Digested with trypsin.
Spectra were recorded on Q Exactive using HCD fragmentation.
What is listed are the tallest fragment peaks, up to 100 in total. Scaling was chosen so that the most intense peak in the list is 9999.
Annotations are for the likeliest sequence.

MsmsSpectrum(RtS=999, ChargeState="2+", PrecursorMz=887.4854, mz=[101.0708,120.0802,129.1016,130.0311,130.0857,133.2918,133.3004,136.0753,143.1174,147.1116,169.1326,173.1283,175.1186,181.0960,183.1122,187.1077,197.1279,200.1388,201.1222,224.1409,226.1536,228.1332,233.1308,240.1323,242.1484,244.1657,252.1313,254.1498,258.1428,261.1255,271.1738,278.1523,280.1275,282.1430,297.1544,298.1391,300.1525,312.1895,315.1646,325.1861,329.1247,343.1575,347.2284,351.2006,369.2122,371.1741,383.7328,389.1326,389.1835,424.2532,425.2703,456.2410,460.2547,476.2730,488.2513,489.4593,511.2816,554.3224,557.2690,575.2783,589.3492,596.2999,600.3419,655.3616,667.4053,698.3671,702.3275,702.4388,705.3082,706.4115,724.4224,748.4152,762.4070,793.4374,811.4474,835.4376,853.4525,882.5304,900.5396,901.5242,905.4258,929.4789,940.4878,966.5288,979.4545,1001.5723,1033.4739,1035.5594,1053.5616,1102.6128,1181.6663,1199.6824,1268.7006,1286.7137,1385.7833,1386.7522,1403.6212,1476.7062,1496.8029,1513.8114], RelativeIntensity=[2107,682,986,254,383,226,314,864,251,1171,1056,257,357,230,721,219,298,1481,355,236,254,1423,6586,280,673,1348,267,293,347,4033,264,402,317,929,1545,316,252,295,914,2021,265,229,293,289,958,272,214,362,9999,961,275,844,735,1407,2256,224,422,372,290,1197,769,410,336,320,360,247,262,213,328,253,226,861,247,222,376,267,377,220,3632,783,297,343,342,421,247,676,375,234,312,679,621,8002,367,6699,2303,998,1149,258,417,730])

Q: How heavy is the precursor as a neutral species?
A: Result 1772.956 Da; calc: (m/z − 1.00728) × 2.

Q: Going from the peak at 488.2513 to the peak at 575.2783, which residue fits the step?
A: The interval measures 87.0270 and matches serine (S), residue mass 87.0320.

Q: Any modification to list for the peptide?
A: Yes. Mods: oxidation on M1.

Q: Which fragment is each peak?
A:
y1 +K 147.1116
y3 +LS 347.2284
y4 +E 476.2730
y5 +I 589.3492
y6 +L 702.4388
y8 +PT 900.5396
y9 +T 1001.5723
y11 +PT 1199.6824
y11^2 600.3419
y12 +S 1286.7137
y13 +V 1385.7833
b2 +M[+15.9949]I 261.1255
b3 +Q 389.1835
b4 +V 488.2513
b5 +S 575.2783
y1-H2O 129.1016
y1-NH3 130.0857
y8-H2O 882.5304
y11-H2O 1181.6663
y12-H2O 1268.7006
y14-NH3 1496.8029
y14-H2O^2 748.4152
b2-CH4SO 197.1279
b3-CH4SO 325.1861
b3-H2O 371.1741
b4-CH4SO 424.2532
b5-CH4SO 511.2816
b5-H2O 557.2690
a2 233.1308
a4 460.2547
internal-LS-CO 173.1283
internal-LS-H2O 183.1122
internal-VS 187.1077
internal-QV-CO 200.1388
internal-LS 201.1222
internal-QV 228.1332
internal-IQ 242.1484
internal-PTT-H2O 282.1430
internal-QVS-H2O 297.1544
internal-PTT 300.1525
internal-PTL 312.1895
internal-QVS 315.1646
internal-PTLI 425.2703
Imm-Q 101.0708

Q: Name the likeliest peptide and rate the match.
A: M[+15.9949]IQVSPTTPTLIELSK
P(correct): 0.99
Not ruled out: none